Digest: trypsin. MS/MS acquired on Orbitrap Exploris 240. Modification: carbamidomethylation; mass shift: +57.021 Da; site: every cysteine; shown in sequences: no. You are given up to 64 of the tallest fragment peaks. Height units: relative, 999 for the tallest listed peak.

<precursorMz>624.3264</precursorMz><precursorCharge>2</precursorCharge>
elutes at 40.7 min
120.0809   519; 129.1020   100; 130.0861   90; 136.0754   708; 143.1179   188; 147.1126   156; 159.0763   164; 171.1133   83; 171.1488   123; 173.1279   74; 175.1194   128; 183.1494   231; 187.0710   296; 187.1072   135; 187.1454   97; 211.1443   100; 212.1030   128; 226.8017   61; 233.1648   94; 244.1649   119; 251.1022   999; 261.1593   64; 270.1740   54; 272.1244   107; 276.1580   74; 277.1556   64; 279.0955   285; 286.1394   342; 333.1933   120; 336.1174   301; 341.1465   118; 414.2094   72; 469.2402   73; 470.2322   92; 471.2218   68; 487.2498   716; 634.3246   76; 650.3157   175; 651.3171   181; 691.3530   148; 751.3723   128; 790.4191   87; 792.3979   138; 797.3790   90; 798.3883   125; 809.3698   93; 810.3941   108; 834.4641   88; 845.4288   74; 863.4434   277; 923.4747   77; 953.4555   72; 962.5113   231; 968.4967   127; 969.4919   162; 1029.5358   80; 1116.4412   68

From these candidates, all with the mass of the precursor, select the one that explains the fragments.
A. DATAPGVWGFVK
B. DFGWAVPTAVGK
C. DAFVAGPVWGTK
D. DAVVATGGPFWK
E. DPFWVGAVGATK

Best fit: D
Matching the b and y ions to the spectrum gives 3 for A, 1 for B, 2 for C, 9 for D and 1 for E.

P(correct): 99%
Identified fragments:
147.11,y1 +K
333.19,y2 +W
634.32,y5 +GPF
691.35,y6 +G
792.40,y7 +T
863.44,y8 +A
962.51,y9 +V
187.07,b2 +DA
286.14,b3 +V
129.10,y1-H2O
130.09,y1-NH3
845.43,y8-H2O
159.08,a2
212.10,internal-GGP
120.08,imm F